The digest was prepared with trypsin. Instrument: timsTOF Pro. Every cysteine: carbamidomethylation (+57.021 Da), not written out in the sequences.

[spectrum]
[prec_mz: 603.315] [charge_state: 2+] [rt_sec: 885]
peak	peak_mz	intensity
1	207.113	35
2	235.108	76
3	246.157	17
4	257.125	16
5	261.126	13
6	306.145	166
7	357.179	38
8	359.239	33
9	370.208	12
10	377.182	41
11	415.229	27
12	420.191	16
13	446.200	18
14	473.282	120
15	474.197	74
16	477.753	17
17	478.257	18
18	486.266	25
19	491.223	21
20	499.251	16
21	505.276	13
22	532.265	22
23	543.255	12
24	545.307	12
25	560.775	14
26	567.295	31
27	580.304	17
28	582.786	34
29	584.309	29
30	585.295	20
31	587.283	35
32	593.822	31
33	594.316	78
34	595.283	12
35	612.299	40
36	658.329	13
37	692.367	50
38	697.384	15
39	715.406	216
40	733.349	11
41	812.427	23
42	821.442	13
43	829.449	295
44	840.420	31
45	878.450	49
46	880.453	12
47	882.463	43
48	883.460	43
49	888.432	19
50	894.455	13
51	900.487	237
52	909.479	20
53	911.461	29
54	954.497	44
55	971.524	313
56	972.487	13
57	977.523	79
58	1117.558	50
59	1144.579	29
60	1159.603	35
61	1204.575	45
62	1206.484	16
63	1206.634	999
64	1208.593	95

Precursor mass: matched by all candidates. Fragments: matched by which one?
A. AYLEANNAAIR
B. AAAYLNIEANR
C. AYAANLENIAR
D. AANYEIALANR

Best fit: C

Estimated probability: 99%
Peak identities:
207.113: a2
235.108: b2
246.157: y2
257.125: int AAN
306.145: b3
359.239: y3
370.208: int AANL
377.182: b4
415.229: y7(2+)
473.282: y4
474.197: b5-NH3
477.753: y9-NH3(2+)
478.257: y9-NH3(2+) iso1
486.266: y9(2+)
491.223: b5
584.309: y5-H2O
585.295: y5-NH3
587.283: b6-NH3
594.316: prec-H2O(2+)
715.406: y6
733.349: b7
812.427: y7-NH3
829.449: y7
883.460: y8-NH3
900.487: y8
954.497: y9-NH3
971.524: y9
1117.558: y10-NH3